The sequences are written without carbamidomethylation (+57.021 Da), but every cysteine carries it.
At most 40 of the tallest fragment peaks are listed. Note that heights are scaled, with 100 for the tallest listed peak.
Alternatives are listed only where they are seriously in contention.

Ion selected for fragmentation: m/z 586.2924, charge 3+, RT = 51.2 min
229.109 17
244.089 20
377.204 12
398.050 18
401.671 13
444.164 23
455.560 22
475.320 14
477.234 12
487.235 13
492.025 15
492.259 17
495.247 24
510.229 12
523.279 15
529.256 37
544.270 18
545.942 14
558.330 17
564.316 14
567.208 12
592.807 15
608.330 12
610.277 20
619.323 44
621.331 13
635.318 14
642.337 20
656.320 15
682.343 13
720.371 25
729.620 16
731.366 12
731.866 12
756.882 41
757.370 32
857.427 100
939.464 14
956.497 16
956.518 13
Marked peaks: 377.20 = y3+ +ETK | 619.32 = y5+ +LE | 720.37 = y6+ +T | 857.43 = y7+ +H | 956.50 = y8+ +V | 592.81 = y10++ +DL | 642.34 = y11++ +V | 756.88 = y13++ +DN | 939.46 = y8-NH3+
Proposed sequence: MLDNVDLVHTLEETK (confidence 99%)
Modified residues: none; Precursor mass error: -9.1 ppm; Explained intensity: 35%; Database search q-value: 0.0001; Measured neutral mass: 1755.855 Da; Peptide ends: one end was not made by the enzyme; Residues the ladder does not order: M1-L2, D3-N4, D6-L7, L11-E12, E13-K15

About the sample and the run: The sample: organism: Macaca fascicularis; material: sperm. Digestion protease: trypsin. MS used: timsTOF Pro.